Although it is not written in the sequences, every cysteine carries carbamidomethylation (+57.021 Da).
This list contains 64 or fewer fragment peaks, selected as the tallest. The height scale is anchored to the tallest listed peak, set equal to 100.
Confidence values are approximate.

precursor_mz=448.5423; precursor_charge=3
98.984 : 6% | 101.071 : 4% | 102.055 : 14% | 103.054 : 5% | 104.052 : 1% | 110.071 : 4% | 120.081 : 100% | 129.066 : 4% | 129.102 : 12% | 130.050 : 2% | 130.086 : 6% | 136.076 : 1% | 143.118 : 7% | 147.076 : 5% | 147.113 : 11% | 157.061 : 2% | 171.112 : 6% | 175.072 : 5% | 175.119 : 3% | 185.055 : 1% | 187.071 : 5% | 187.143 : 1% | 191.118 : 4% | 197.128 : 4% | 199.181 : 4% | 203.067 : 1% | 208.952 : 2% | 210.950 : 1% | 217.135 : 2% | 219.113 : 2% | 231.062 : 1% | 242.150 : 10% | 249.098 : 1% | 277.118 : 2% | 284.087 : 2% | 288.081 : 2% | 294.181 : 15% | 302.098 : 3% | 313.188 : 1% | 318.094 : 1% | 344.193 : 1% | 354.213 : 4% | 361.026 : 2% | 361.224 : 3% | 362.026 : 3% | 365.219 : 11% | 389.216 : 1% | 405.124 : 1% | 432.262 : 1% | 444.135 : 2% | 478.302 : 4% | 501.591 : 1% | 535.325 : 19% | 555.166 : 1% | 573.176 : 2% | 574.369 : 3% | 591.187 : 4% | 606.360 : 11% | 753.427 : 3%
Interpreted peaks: 147.113 = y1; 294.181 = y2; 365.219 = y3; 478.302 = y4; 535.325 = y5; 606.360 = y6; 753.427 = y7; 175.072 = b2; 405.124 = b4; 591.187 = b6; 129.102 = y1-H2O; 130.086 = y1-NH3; 157.061 = b2-H2O; 444.135 = b5-H2O; 573.176 = b6-H2O; 147.076 = a2; 101.071 = int(AG-CO); 129.066 = int(AG); 143.118 = int(GL-CO); 171.112 = int(GL); 185.055 = int(SD-H2O); 187.071 = int(GE); 191.118 = int(FA-CO); 203.067 = int(SD); 219.113 = int(FA); 231.062 = int(DD); 242.150 = int(AGL); 277.118 = int(EF); 284.087 = int(DGE-H2O); 288.081 = int(DDG); 302.098 = int(DGE); 313.188 = int(AGLA); 318.094 = int(SDD); 389.216 = int(FAGL); 102.055 = immonium E; 120.081 = immonium F
Sequence: SSDDGEFAGLAFK - 0.99
Modifications: none | Calculated monoisotopic mass: 1342.6041 Da | Precursor mass error: +0.7 ppm | From protein: Elongation factor G (fusA, P56002) | Protein positions: 303-315 | Organism: Helicobacter pylori | Observed mass: 1342.605 Da

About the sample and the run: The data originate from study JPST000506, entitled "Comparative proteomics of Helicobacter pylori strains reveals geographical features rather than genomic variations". The sample: organism: Helicobacter pylori. Proteins were proteolysed with trypsin.